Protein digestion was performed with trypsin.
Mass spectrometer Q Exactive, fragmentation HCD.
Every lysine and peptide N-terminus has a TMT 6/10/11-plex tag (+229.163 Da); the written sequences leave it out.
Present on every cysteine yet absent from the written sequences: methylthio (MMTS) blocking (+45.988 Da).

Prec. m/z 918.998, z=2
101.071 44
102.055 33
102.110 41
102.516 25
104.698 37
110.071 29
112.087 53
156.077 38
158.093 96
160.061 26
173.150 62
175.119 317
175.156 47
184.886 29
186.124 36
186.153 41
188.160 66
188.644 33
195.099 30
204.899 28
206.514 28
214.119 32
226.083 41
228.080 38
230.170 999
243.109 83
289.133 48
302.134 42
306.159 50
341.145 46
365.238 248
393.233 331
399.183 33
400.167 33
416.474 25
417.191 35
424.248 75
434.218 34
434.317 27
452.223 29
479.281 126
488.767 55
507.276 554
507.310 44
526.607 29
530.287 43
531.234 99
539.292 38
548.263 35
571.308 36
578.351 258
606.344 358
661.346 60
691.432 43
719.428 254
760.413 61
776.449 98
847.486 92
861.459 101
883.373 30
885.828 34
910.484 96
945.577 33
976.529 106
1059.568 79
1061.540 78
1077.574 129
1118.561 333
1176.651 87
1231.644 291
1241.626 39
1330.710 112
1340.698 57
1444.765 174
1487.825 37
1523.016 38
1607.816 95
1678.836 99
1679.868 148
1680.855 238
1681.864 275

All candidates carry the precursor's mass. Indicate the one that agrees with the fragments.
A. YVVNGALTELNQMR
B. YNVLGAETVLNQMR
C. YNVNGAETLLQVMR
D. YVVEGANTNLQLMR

Which one? B, YNVLGAETVLNQMR. For the b and y ions, the match counts are 8 for A, 21 for B, 8 for C and 4 for D.

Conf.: secure, 99%
Fragment ions: imm Q at 101.071, imm E at 102.055, imm R-NH3 at 112.087, y1-NH3 at 158.093, y1 at 175.119, internal-NV-CO at 186.124, internal-NV at 214.119, whole tag at 230.170, internal-NQ at 243.109, y2-NH3 at 289.133, internal-AET at 302.134, y2 at 306.159, a1 at 365.238, b1 at 393.233, y3-NH3 at 417.191, y3 at 434.218, a2 at 479.281, b2 at 507.276, y4-NH3 at 531.234, y4 at 548.263, a3 at 578.351, b3 at 606.344, y5 at 661.346, a4 at 691.432, b4 at 719.428, y6 at 760.413, b5 at 776.449, b6 at 847.486, y7 at 861.459, prec-NH3++ at 910.484, b7 at 976.529, b8-H2O at 1059.568, y9 at 1061.540, b8 at 1077.574, y10 at 1118.561, b9 at 1176.651, y11 at 1231.644, y12 at 1330.710, y13 at 1444.765